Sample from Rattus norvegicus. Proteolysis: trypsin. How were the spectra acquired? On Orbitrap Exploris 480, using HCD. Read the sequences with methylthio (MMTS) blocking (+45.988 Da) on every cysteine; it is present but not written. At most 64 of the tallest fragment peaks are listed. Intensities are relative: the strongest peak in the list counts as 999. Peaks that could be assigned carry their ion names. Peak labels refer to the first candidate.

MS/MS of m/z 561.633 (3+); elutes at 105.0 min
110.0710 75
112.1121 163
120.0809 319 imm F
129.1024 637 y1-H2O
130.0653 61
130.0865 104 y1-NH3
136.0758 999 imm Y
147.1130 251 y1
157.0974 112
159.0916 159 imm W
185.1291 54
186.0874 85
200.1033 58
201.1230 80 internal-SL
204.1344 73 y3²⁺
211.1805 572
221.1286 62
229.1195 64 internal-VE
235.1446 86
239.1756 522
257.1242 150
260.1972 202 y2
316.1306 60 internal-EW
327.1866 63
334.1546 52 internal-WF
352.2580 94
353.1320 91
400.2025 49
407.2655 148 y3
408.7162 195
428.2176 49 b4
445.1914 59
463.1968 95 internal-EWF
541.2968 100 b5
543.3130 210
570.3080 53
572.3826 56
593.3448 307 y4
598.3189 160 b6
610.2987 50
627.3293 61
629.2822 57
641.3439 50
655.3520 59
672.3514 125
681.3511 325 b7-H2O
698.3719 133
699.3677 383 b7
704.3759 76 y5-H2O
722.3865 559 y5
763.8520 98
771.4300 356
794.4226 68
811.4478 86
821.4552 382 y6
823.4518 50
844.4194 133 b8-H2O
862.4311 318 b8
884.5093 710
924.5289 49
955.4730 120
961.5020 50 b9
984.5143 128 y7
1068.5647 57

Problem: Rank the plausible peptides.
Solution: KPDSLGTYVEWFLK (confidence 99%)

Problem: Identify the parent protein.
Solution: Sulfotransferase 2A1 (Sult2a1, P15709), residues 141 to 154 (not unique: other genes encoding it, 3).

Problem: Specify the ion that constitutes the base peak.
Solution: The ion imm Y gives the peak at m/z 136.0758; it corresponds to the immonium ion of tyrosine.

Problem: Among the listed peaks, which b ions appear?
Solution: b4, b5, b6, b7, b8 and b9.